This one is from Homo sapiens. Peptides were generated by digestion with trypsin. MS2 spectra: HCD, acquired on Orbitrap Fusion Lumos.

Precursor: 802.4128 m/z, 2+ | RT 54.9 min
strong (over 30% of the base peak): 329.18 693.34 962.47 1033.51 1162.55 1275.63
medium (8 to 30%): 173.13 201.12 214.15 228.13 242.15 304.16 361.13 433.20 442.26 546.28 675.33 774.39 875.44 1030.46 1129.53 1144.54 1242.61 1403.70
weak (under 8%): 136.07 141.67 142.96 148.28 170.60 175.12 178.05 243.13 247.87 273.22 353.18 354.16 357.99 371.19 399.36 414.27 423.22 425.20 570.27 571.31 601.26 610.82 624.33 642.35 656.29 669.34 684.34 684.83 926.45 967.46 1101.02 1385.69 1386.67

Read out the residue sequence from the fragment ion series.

The precursor ion (m/z 802.4128, charge 2+) has a neutral mass of 1602.811 Da.

y series (read from the C-terminus; start 19.018, water plus a proton):
y1 175.12: +156.10 = R
y2 304.16: +129.04 = E
y3 433.20: +129.04 = E
y4 546.28: +113.08 = L/I
y5 675.33: +129.05 = E
y6 774.39: +99.06 = V
y7 875.44: +101.05 = T
y8 962.47: +87.03 = S
y9 1033.51: +71.04 = A
y10 1162.55: +129.04 = E
y11 1275.63: +113.08 = L/I
y12 1403.70: +128.07 = Q
The last y ion falls 200.12 short of MH+, which corresponds to a gap, perhaps L/I + S, or T + V

b ladder, starting at 1.007 for a proton, read from the N-terminus:
b2 201.12: +200.11 = a gap, perhaps L/I + S, or T + V
b3 329.18: +128.06 = Q
b4 442.26: +113.08 = L/I
b5 571.31: +129.05 = E
b6 642.35: +71.04 = A

These singly charged ions give only part of the sequence: <gap 200.11>QLEASTVELEER. Each L may be isoleucine.

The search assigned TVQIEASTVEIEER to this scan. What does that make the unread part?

TV accounts for the 200.11 gap (calc. 200.116).
Total: 1602.810 Da calculated, 1602.811 Da from the precursor.

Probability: 0.99
What each peak is: a2 (173.13) | y1 (175.12) | b2 (201.12) | internal-QI-CO (214.15) | internal-VQ (228.13) | internal-QI (242.15) | internal-IE (243.13) | y2 (304.16) | b3 (329.18) | internal-QIE-H2O (353.18) | internal-QIE (371.19) | a4 (414.27) | y3 (433.20) | b4 (442.26) | y4 (546.28) | b5 (571.31) | b6-H2O (624.33) | b6 (642.35) | y5 (675.33) | y12-H2O²⁺ (693.34) | y6 (774.39) | y7 (875.44) | y8 (962.47) | y9 (1033.51) | y10-H2O (1144.54) | y10 (1162.55) | y11 (1275.63) | y12-H2O (1385.69) | y12-NH3 (1386.67) | y12 (1403.70)
Another precursor seems to contribute: SSGEIVYC(cam)GQVFEK (2+), giving b4 (361.13) | y3 (423.22) | y8 (1030.46) | y9 (1129.53) | y10 (1242.61)